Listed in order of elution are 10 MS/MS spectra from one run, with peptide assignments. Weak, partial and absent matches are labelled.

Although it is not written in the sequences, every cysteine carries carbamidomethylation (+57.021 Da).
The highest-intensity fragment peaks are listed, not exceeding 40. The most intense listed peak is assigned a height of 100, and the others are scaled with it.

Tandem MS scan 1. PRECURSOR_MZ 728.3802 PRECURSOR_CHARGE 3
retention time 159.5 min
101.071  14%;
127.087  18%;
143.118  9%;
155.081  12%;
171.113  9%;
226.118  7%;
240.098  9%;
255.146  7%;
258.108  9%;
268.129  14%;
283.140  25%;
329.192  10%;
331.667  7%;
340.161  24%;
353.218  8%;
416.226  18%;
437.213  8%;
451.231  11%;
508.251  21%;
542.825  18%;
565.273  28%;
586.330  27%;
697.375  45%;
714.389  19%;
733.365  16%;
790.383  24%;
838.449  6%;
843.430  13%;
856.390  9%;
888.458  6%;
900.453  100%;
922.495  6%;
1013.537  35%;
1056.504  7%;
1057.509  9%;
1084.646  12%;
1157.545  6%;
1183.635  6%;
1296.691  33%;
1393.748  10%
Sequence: (+42.01)-GAQGPAGPAGPPGLIGEQGISGPR, 90%
Interpreted peaks: {"900.453": "y9+", "1013.537": "y10+", "586.330": "y6+", "283.140": "internal QGP", "714.389": "y7+", "416.226": "y4+", "127.087": "internal GP-CO", "101.071": "imm Q", "843.430": "y8+", "155.081": "internal GP", "451.231": "internal PAGPAG", "329.192": "y3+", "1057.509": "b13+", "143.118": "internal GL-CO", "171.113": "internal GL", "240.098": "internal EQ-H2O", "258.108": "internal EQ", "255.146": "y2-NH3+", "226.118": "internal GPA", "1183.635": "y12+"}

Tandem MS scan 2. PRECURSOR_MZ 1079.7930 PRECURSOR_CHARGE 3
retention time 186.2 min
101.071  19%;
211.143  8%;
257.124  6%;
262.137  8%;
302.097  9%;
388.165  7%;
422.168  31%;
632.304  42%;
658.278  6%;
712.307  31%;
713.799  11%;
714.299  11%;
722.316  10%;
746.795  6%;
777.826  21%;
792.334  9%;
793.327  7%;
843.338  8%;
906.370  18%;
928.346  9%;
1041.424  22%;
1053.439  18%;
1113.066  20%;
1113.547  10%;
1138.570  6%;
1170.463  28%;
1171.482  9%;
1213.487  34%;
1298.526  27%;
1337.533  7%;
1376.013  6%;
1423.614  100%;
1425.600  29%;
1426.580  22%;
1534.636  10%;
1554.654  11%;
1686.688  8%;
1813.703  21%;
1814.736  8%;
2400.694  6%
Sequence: ADDICDHTLEQQQMQPLCFNCPICDK isolated at M+1, 90%
Interpreted peaks: {"1423.614": "y11+", "632.304": "y5+", "1213.487": "y9+", "422.168": "y3+", "712.307": "y11++", "1170.463": "b10+", "1298.526": "b11+", "1426.580": "b12+", "1041.424": "b9+", "1813.703": "b15+", "777.826": "b13++", "101.071": "imm Q", "1053.439": "y8+", "906.370": "y7+", "1554.654": "b13+", "714.299": "b12++ iso1", "713.799": "b12++", "1534.636": "y12-NH3+", "792.334": "y6+", "928.346": "b8+", "302.097": "b3+", "211.143": "internal PL", "262.137": "y2+", "843.338": "b14++", "388.165": "y6-NH3++", "257.124": "internal QQ"}

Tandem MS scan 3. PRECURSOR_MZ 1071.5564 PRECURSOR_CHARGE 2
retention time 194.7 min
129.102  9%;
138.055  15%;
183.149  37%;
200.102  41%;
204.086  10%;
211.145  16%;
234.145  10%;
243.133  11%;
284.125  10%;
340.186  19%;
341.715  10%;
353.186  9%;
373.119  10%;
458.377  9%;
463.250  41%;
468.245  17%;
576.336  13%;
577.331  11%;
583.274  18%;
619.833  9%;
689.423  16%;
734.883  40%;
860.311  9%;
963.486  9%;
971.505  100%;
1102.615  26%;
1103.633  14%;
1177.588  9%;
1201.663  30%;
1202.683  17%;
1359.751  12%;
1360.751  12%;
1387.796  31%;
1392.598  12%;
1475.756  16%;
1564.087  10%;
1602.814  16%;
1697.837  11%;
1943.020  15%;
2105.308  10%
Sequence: AQPLEQDSAVDNALLLTQSK isolated at M+1, 85%
Interpreted peaks: {"971.505": "y18++", "463.250": "y4+", "200.102": "b2+", "183.149": "internal PL-CO", "1201.663": "y11+", "1102.615": "y10+", "340.186": "internal PLE", "583.274": "internal PLEQD", "468.245": "internal QPLE", "211.145": "internal PL", "1602.814": "y15+", "689.423": "y6+", "576.336": "y5+", "1360.751": "y13+ iso1", "1359.751": "y13+", "243.133": "internal LE", "234.145": "y2+", "129.102": "y1-H2O+"}

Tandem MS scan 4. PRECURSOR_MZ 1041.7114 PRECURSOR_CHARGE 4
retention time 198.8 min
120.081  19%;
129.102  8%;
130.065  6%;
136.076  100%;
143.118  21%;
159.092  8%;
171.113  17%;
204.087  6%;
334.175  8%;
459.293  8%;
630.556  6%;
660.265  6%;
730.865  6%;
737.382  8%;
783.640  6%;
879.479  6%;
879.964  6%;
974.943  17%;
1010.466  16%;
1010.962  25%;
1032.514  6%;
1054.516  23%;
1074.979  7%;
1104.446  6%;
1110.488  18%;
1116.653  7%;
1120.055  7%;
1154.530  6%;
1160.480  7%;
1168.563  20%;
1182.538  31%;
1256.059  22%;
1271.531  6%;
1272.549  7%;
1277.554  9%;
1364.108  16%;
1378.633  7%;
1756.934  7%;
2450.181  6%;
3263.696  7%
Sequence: AVYPEGDGNWANYN(+0.98)TFGSAEAATSDDYKNPGYYDIQAK, 70% or AVYPEGDGNWAN(+0.98)YNTFGSAEAATSDDYKNPGYYDIQAK, 10% or AVYPEGDGNWANYNTFGSAEAATSDDYKNPGYYDIQAK isolated at M+1, 5%
Interpreted peaks for the leading candidate: {"136.076": "imm Y", "1182.538": "y22++", "1010.962": "y18++ iso1", "1054.516": "y9+", "1256.059": "y23++", "143.118": "a2+", "1168.563": "y10+", "120.081": "imm F", "1110.488": "y20++", "171.113": "b2+", "974.943": "y17++", "1010.466": "y18++", "1364.108": "y25++", "1277.554": "y35+++", "159.092": "imm W", "737.382": "y6+", "459.293": "y4+", "334.175": "b3+", "129.102": "y1-H2O+", "1160.480": "b11+", "1074.979": "y19++"}

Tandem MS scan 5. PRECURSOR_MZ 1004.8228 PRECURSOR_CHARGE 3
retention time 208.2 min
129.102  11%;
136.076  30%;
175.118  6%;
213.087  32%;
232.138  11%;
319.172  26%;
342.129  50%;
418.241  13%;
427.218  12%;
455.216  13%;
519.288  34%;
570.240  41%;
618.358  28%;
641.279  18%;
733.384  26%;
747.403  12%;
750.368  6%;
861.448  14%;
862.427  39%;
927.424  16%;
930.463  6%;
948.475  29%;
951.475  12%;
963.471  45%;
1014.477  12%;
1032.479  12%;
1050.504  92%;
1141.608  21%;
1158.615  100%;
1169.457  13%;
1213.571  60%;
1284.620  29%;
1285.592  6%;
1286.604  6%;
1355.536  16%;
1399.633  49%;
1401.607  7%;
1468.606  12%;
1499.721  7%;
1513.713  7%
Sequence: KLDNYLNSPLPDEIDAYSTEDVTVSGR isolated at M+1, 90%
Interpreted peaks: {"1158.615": "b10+", "1050.504": "y10+", "1213.571": "y11+", "342.129": "internal PDE", "1399.633": "y13+", "963.471": "y9+", "570.240": "internal PDEID", "862.427": "y8+", "519.288": "y5+", "213.087": "internal PD", "136.076": "imm Y", "1284.620": "y12+", "948.475": "b8+", "618.358": "y6+", "319.172": "y3+", "733.384": "y7+", "641.279": "internal PDEIDA", "927.424": "y17++", "861.448": "b7+", "455.216": "internal LPDE", "418.241": "y4+", "1032.479": "y19++", "747.403": "b6+", "232.138": "y2+", "1499.721": "b13+", "750.368": "b13++", "175.118": "y1+", "930.463": "b8-H2O+"}

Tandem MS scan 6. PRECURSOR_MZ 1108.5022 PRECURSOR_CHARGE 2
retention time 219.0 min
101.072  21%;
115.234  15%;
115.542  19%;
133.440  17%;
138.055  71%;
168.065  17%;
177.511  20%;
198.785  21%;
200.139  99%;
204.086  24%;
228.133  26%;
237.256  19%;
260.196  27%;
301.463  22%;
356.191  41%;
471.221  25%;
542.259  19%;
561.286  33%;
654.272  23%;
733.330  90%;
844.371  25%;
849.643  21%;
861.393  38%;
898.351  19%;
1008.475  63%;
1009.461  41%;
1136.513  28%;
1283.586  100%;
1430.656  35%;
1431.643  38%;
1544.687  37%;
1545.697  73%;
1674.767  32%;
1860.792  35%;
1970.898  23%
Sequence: NLQDAENFFQFQGDADDLK isolated at M+1, 80% or NLQDAEN(+0.98)FFQFQGDADDLK, 10%
The extra dalton could be deamidation or an isotope peak.
Interpreted peaks for the leading candidate: {"1283.586": "y11+", "200.139": "a2+", "733.330": "y7+", "1545.697": "y13+ iso1", "356.191": "b3+", "861.393": "y8+", "1544.687": "y13+", "1430.656": "y12+", "561.286": "y5+", "1136.513": "y10+", "260.196": "y2+", "228.133": "b2+", "844.371": "y8-NH3+", "471.221": "b4+", "654.272": "b6-NH3+", "101.072": "imm Q", "542.259": "b5+"}

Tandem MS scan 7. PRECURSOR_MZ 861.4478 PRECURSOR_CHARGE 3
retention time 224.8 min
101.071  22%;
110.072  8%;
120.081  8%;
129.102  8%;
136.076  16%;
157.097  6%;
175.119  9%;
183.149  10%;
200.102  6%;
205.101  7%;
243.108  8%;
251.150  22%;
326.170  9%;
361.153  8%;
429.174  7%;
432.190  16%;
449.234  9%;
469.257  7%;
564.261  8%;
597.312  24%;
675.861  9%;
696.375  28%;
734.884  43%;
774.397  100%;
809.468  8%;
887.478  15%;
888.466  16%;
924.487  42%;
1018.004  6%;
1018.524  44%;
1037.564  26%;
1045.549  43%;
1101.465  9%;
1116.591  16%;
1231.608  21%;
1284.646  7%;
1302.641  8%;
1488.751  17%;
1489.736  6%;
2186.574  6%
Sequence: HLFAQVLDINQADAGTLPLDSSQK isolated at M+1, 90%
Interpreted peaks: {"774.397": "y7+", "1045.549": "y10+", "924.487": "b8+", "696.375": "b6+", "1037.564": "b9+", "597.312": "b5+", "251.150": "b2+", "101.071": "imm Q", "1231.608": "y12+", "1116.591": "y11+", "887.478": "y8+", "449.234": "y4+", "675.861": "b12++", "326.170": "internal PLD", "120.081": "imm F", "110.072": "imm H", "564.261": "y5+", "243.108": "internal NQ", "1302.641": "y13+", "129.102": "y1-H2O+", "809.468": "b7+", "429.174": "internal NQAD", "469.257": "b4+", "1284.646": "y13-H2O+", "200.102": "internal AQ"}

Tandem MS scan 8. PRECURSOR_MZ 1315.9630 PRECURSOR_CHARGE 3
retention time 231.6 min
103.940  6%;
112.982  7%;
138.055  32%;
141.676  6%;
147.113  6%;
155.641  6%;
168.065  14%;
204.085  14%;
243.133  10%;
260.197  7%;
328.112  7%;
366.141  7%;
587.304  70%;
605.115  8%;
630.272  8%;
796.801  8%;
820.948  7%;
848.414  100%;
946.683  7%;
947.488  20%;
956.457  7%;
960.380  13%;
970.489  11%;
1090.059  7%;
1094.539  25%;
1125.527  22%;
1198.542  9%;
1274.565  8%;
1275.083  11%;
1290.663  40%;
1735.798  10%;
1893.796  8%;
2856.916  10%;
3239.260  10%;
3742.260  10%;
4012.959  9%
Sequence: IELTVDGNQVEAQSPNPASTSADTNDPVFVGGFPDDLK isolated at M+1, 75% or IELTVDGNQVEAQSPN(+0.98)PASTSADTNDPVFVGGFPDDLK, 15%
Interpreted peaks for the leading candidate: {"848.414": "y8+", "587.304": "y5+", "1290.663": "y12+", "1094.539": "y10+", "1125.527": "y22++", "947.488": "y9+", "970.489": "b9+", "243.133": "b2+", "1735.798": "y16+", "260.197": "y2+", "328.112": "internal PDD", "147.113": "y1+"}

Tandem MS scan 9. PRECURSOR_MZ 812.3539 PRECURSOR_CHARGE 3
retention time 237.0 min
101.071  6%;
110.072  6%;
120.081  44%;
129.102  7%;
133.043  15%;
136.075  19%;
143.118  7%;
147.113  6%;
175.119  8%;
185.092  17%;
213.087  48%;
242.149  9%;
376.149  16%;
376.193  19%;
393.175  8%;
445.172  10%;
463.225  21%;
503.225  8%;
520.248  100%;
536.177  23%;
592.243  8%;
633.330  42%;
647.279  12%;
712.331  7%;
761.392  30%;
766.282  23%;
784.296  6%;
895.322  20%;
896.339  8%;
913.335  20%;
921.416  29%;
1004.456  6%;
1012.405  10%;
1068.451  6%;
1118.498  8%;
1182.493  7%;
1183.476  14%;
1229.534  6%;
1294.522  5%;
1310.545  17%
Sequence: (+42.01)-EGYCFTEVLQNMCQIGSSNR, 90%
Interpreted peaks: {"520.248": "y5+", "120.081": "imm F", "633.330": "y6+", "761.392": "y7+", "921.416": "y8+", "463.225": "y4+", "376.193": "y3+", "136.075": "imm Y", "133.043": "imm C(cam)", "242.149": "internal LQ", "175.119": "y1+", "101.071": "imm Q"}

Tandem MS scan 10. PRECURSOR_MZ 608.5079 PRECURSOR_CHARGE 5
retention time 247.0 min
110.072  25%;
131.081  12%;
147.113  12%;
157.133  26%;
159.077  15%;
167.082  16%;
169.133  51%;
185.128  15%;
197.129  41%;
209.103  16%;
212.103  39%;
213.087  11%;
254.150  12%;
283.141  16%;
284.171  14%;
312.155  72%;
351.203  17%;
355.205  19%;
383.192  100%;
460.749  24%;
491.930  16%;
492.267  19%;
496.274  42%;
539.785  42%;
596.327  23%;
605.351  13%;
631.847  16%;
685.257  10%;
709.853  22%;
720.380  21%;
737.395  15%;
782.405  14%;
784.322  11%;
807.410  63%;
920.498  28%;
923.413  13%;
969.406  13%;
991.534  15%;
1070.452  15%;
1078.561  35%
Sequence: (+42.01)-VADALTNAVAHVDDMPNALSALSDLHAHK, 90%
Interpreted peaks: {"807.410": "y7+", "496.274": "y9++", "539.785": "y10++", "212.103": "internal PN", "1078.561": "y10+", "920.498": "y8+", "110.072": "imm H", "460.749": "y8++", "596.327": "y11++", "720.380": "y6+", "492.267": "y4+", "355.205": "y3+", "209.103": "internal AH", "283.141": "internal PNA", "491.930": "y14+++", "631.847": "y12++", "185.128": "a2+", "159.077": "internal SA", "737.395": "y14++", "991.534": "y9+", "284.171": "y2+", "605.351": "y5+", "131.081": "internal SA-CO", "147.113": "y1+"}

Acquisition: Derived from Homo sapiens. Conditions of this sample: fraction: 04. Proteolysis was carried out with trypsin. The fragmentation method was HCD.